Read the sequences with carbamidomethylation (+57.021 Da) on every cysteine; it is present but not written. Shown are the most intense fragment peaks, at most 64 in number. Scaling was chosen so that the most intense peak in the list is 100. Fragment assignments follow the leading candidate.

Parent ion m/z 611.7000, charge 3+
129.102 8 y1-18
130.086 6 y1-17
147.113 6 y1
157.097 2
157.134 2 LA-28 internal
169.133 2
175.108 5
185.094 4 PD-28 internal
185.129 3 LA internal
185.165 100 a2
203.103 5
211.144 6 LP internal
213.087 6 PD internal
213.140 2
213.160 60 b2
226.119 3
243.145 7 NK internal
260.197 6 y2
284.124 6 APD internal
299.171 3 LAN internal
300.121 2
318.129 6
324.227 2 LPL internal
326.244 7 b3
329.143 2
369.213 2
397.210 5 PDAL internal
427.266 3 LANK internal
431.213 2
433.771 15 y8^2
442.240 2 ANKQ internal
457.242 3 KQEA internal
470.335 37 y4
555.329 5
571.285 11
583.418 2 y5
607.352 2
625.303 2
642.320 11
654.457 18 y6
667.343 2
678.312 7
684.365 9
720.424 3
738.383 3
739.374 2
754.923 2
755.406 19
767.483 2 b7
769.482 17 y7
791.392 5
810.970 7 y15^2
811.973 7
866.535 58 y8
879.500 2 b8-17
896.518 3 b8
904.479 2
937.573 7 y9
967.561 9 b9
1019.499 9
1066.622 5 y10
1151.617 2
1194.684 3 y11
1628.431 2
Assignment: LVLANKQEAPDALPLLK
Certainty: near certain
Error: +0.6 ppm
Bond coverage: 12 of 16
Source protein: ADP-ribosylation factor-like protein 11 (ARL11, Q969Q4)
Residues: 118-134
Taxon: Homo sapiens
Residues the ladder does not order: L1-V2, A4-K6, P14-L15

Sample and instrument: Species sampled: Homo sapiens. Fragmentation = HCD.